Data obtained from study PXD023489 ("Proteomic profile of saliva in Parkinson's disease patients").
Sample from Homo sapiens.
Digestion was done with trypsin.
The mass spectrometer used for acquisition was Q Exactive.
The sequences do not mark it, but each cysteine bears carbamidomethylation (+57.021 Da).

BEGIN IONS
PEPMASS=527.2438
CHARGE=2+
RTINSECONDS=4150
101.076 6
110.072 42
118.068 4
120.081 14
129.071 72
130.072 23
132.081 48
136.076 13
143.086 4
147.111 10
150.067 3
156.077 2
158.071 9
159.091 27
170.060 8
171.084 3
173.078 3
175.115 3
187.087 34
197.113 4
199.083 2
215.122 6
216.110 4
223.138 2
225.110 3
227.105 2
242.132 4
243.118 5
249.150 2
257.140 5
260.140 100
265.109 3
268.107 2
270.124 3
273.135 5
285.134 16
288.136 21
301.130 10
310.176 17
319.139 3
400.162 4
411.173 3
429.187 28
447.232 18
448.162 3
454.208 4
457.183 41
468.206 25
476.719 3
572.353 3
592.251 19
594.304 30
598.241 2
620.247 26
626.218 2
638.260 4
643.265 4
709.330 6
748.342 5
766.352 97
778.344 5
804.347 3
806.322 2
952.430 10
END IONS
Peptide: TWGDFHYK
Confidence: 99%
Lower-ranked matches: none close
Monoisotopic mass: 1052.4716 Da; Precursor mass error: +1.4 ppm; Matched intensity: 58%; Bonds covered: 7 of 7; Protein match: Mucin-5B (MUC5B, Q9HC84); Taxon: Homo sapiens; Specificity: one end was not made by the enzyme
Marked peaks: 147.11: y1; 310.18: y2; 447.23: y3; 594.30: y4; 709.33: y5; 766.35: y6; 952.43: y7; 476.72: y7++; 288.14: b2; 748.34: y6-H2O; 468.21: y7-NH3++; 270.12: b2-H2O; 260.14: a2; 257.14: internal-FH-CO; 273.14: internal-HY-CO; 285.13: internal-FH; 301.13: internal-HY; 400.16: internal-DFH; 457.18: internal-GDFH; 110.07: imm(H); 120.08: imm(F); 136.08: imm(Y); 159.09: imm(W)